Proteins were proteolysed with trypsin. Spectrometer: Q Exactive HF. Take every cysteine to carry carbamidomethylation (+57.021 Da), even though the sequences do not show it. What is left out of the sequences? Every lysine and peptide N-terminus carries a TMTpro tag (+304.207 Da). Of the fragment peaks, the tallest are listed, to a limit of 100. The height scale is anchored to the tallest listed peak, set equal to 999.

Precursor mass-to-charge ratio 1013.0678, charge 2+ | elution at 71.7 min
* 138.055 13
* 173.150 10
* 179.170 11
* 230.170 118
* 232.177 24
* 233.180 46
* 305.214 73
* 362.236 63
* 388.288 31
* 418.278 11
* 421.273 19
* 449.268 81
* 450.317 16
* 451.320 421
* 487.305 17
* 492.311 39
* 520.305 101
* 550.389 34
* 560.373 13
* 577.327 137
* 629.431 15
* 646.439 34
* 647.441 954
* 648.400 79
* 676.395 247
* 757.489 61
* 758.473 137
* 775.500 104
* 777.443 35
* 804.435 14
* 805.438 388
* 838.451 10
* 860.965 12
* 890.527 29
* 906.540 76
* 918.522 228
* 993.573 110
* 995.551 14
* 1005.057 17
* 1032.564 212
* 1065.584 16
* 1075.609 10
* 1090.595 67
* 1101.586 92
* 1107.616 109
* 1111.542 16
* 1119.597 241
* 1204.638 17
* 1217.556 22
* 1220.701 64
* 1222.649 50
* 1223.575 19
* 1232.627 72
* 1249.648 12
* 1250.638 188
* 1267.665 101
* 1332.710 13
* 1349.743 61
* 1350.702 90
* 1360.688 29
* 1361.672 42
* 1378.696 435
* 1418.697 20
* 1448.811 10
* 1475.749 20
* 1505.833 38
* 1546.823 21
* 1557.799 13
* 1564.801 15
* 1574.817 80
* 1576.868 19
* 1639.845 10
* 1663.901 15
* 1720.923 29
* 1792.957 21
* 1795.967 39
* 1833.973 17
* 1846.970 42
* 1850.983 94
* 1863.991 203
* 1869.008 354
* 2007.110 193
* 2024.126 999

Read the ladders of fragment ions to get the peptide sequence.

The precursor ion (m/z 1013.0678, charge 2+) has a neutral mass of 2024.121 Da.

Series: y; read from: C-terminus; start: water plus a proton (19.018):
y1 451.320: +432.302 = K(+304.21)
y2 550.389: +99.069 = V
y3 647.441: +97.052 = P
y4 775.500: +128.059 = Q
y5 906.540: +131.040 = M
y6 993.573: +87.033 = S
y7 1107.616: +114.043 = N
y8 1220.701: +113.085 = L/I
y9 1349.743: +129.042 = E
y10 1448.811: +99.068 = V
y11 1505.833: +57.022 = G
y12 1576.868: +71.035 = A
y13 1663.901: +87.033 = S
What remains between the final y ion and the whole peptide (MH+)? 361.23 = G with the terminal +304.21

b series, N-terminal end first, starting from the mass of a proton (1.007):
b1 362.236: +361.229 = G with the terminal +304.21
b2 449.268: +87.032 = S
b3 520.305: +71.037 = A
b4 577.327: +57.022 = G
b5 676.395: +99.068 = V
b6 805.438: +129.043 = E
b7 918.522: +113.084 = L/I
b8 1032.564: +114.042 = N
b9 1119.597: +87.033 = S
b10 1250.638: +131.041 = M
b11 1378.696: +128.058 = Q
b12 1475.749: +97.053 = P
b13 1574.817: +99.068 = V
Taking water and the last b ion from MH+ leaves 432.30 = K(+304.21)

The peptide assignment is GSAGVELNSMQPVK, for which the calculated mass is 2024.122 Da. These steps cannot tell L from I.

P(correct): 0.99
Labelled peaks:
ion	m/z
y3	647.441
b11	1378.696
y1	451.320
b6	805.438
b5	676.395
b9	1119.597
b7	918.522
b8	1032.564
b10	1250.638
b4	577.327
y4-NH3	758.473
y6	993.573
y7	1107.616
y4	775.500
b3	520.305
b9-H2O	1101.586
a11	1350.702
b2	449.268
b13	1574.817
a5	648.400
y5	906.540
whole tag	305.214
b10-H2O	1232.627
y7-NH3	1090.595
y8	1220.701
b1	362.236
y9	1349.743
y4-H2O	757.489
a10	1222.649
b11-NH3	1361.672
a3	492.311
y11	1505.833
a6	777.443
y2	550.389
b11-H2O	1360.688
a7	890.527
a13	1546.823
b12	1475.749
a2	421.273
y12	1576.868
y13	1663.901
y3-H2O	629.431
y9-NH3	1332.710
b13-NH3	1557.799
y10	1448.811